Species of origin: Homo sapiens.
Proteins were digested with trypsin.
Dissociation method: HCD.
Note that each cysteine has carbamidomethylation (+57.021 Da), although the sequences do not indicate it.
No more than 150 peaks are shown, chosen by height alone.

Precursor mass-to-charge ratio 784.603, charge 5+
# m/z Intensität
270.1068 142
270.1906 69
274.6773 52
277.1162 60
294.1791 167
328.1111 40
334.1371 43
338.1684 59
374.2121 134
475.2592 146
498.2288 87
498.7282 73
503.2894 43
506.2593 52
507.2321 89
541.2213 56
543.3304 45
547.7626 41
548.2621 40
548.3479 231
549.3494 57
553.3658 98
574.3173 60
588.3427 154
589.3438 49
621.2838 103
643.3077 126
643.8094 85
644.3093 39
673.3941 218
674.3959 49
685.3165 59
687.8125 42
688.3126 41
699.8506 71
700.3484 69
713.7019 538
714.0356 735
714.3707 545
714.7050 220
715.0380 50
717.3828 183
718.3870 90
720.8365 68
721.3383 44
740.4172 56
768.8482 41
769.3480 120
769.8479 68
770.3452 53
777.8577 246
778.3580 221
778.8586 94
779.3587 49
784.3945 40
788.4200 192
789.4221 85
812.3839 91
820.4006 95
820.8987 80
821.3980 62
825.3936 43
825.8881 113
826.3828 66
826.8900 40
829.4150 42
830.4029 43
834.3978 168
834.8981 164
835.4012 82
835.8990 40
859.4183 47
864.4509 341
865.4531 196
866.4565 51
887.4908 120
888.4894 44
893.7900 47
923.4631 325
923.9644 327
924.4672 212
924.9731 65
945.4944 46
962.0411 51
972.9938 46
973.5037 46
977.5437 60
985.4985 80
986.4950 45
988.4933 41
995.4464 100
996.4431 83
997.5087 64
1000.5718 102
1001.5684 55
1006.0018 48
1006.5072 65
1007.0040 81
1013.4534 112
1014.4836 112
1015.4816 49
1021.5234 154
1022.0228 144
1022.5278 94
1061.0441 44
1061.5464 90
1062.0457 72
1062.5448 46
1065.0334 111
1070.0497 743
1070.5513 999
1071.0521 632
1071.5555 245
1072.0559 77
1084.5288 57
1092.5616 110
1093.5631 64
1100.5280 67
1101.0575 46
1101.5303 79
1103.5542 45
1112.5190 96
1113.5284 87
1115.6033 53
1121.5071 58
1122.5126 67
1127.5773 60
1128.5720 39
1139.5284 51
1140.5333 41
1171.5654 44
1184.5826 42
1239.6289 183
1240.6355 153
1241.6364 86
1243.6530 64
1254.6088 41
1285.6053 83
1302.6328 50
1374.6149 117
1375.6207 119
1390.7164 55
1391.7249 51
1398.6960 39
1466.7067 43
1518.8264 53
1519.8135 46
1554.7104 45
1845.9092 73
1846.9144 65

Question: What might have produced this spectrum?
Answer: GPDPSSPAFRIEDANLIPPVPDDKFQDLVDAVRAEK
Estimated confidence: 99%

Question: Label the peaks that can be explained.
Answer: 270.1068 [b3], 294.1791 [int PPV], 328.1111 [int PDD], 498.2288 [b10-NH3^2+], 498.7282 [b10-NH3^2+ isotope], 503.2894 [y4], 506.2593 [int PPVPD], 541.2213 [b6], 621.2838 [int PPVPDD], 673.3941 [y6], 674.3959 [y6 isotope], 685.3165 [b13^2+], 713.7019 [y19^3+], 714.0356 [y19^3+ isotope], 714.3707 [y19^3+ 2nd isotope], 714.7050 [y19^3+ 3rd isotope], 720.8365 [b14^2+], 721.3383 [b14^2+ isotope], 768.8482 [b15-H2O^2+], 769.3480 [b15-NH3^2+], 769.8479 [b15-NH3^2+ isotope], 770.3452 [b15-NH3^2+ 2nd isotope], 777.8577 [b15^2+], 778.3580 [b15^2+ isotope], 778.8586 [b15^2+ 2nd isotope], 779.3587 [b15^2+ 3rd isotope], 788.4200 [y7], 789.4221 [y7 isotope], 825.3936 [b16-H2O^2+], 825.8881 [b16-NH3^2+], 826.3828 [b16-NH3^2+ isotope], 826.8900 [b16-NH3^2+ 2nd isotope], 834.3978 [b16^2+], 834.8981 [b16^2+ isotope], 835.4012 [b16^2+ 2nd isotope], 835.8990 [b16^2+ 3rd isotope], 887.4908 [y8], 888.4894 [y8 isotope], 923.4631 [y16^2+], 923.9644 [y16^2+ isotope], 924.4672 [y16^2+ 2nd isotope], 924.9731 [y16^2+ 3rd isotope], 972.9938 [y17^2+], 973.5037 [y17^2+ isotope], 995.4464 [b10-NH3], 996.4431 [b10-NH3 isotope], 1000.5718 [y9], 1001.5684 [y9 isotope], 1021.5234 [y18^2+], 1022.0228 [y18^2+ isotope], 1022.5278 [y18^2+ 2nd isotope], 1061.0441 [y19-H2O^2+], 1061.5464 [y19-H2O^2+ isotope], 1062.0457 [y19-H2O^2+ 2nd isotope], 1062.5448 [y19-H2O^2+ 3rd isotope], 1070.0497 [y19^2+], 1070.5513 [y19^2+ isotope], 1071.0521 [y19^2+ 2nd isotope], 1071.5555 [y19^2+ 3rd isotope], 1115.6033 [y10], 1243.6530 [y11], 1254.6088 [b12], 1390.7164 [y12], 1391.7249 [y12 isotope], 1518.8264 [y13], 1554.7104 [b15], 1845.9092 [y16], 1846.9144 [y16 isotope]
Probably mixed in: RIPESGGDNSVFDIFELTGAAR/3 at m/z 784.39, with 270.1906 [b2], 374.2121 [y4], 475.2592 [y5], 588.3427 [y6], 717.3828 [y7], 812.3839 [b8], 864.4509 [y8], 1013.4534 [b10], 1092.5616 [y10], 1112.5190 [b11], 1239.6289 [y11], 1374.6149 [b13]